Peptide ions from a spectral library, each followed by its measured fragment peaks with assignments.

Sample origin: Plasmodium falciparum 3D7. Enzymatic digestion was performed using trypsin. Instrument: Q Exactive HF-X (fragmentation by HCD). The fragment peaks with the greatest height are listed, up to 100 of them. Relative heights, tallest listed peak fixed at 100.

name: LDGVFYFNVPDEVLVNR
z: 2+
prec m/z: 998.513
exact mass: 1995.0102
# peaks
157.098 (10)
161.092 (13)
169.099 (9)
175.119 (9) (y1)
183.149 (16)
185.129 (14)
211.145 (22)
240.134 (12)
258.146 (9) (a3)
262.151 (15)
272.125 (11) (internal DGV)
286.140 (23) (b3)
332.162 (10)
339.204 (9)
340.188 (42)
357.214 (14) (a4)
385.212 (11) (b4)
409.209 (8)
427.220 (8)
431.228 (7)
447.233 (38)
448.230 (9)
492.247 (11)
501.315 (8) (y4)
504.287 (6) (a5)
510.257 (6)
532.280 (7) (b5)
562.258 (16)
643.313 (6)
661.326 (10)
665.328 (5)
671.326 (4)
677.325 (4) (b6-H2O)
689.289 (6)
707.276 (7)
729.430 (12) (y6)
732.363 (7)
749.838 (6)
785.354 (6)
790.337 (4)
808.363 (8)
861.409 (18)
869.401 (69)
941.506 (100) (y8)
976.439 (19)
1006.466 (5)
1008.474 (5)
1026.478 (4)
1040.577 (18) (y9)
1055.514 (6) (b9)
1113.493 (23)
1137.514 (11)
1138.532 (8)
1154.618 (36) (y10)
1155.601 (14)
1236.577 (11)
1241.542 (10)
1242.558 (13)
1254.590 (14)
1301.692 (40) (y11)
1312.596 (14)
1313.598 (19)
1383.622 (9)
1384.625 (14)
1464.752 (30) (y12)
1466.739 (5)
1497.667 (4)
1498.666 (16)
1499.636 (10)
1547.721 (3)
1548.694 (8)
1569.699 (10)
1611.823 (18) (y13)
1640.735 (4)
1733.817 (3)
1736.801 (4)
1737.796 (13)
//
Estimated probability: 0.99

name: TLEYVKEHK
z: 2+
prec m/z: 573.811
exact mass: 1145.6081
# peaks
84.045 (9) (E-H2O immonium)
84.082 (35) (K-NH3 immonium)
86.097 (26) (L/I immonium)
95.661 (5)
101.071 (13)
110.072 (13) (H immonium)
129.103 (68) (y1-H2O)
130.086 (13) (y1-NH3)
147.113 (18) (y1)
187.145 (100) (a2)
204.123 (7)
215.139 (48) (b2)
215.859 (12)
215.885 (19)
278.161 (10)
284.171 (10) (y2)
322.186 (6)
344.183 (11) (b3)
352.198 (11)
366.762 (5)
383.328 (5)
408.563 (5)
426.235 (9)
482.260 (10)
509.875 (6)
556.299 (47)
803.439 (18) (y6)
804.420 (8)
831.435 (12)
905.464 (7)
914.470 (7) (y7-H2O)
915.441 (6) (y7-NH3)
920.075 (6)
932.491 (23) (y7)
//
Estimated probability: 0.95

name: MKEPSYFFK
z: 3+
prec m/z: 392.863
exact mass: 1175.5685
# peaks
84.045 (14) (E-H2O immonium)
84.082 (39) (K-NH3 immonium)
86.097 (86)
89.060 (4)
97.066 (4)
120.081 (100) (F immonium)
129.103 (66) (y1-H2O)
136.076 (58) (Y immonium)
147.113 (54) (y1)
149.024 (68)
218.044 (14)
219.150 (11)
240.133 (9)
267.149 (9)
279.054 (29)
294.182 (35) (y2)
310.176 (10)
312.179 (16)
389.187 (8) (b3)
431.195 (5)
441.249 (18) (y3)
459.247 (15)
498.266 (4)
510.255 (4)
521.317 (6)
523.266 (3) (y8²⁺)
558.315 (4)
571.376 (7)
572.387 (5)
604.315 (10) (y4)
653.298 (3)
687.359 (3)
688.363 (4)
691.345 (6) (y5)
786.422 (5)
787.426 (5)
788.397 (7) (y6)
857.461 (5)
858.466 (5)
899.421 (3) (y7-H2O)
1182.909 (3)
//
Estimated probability: 0.99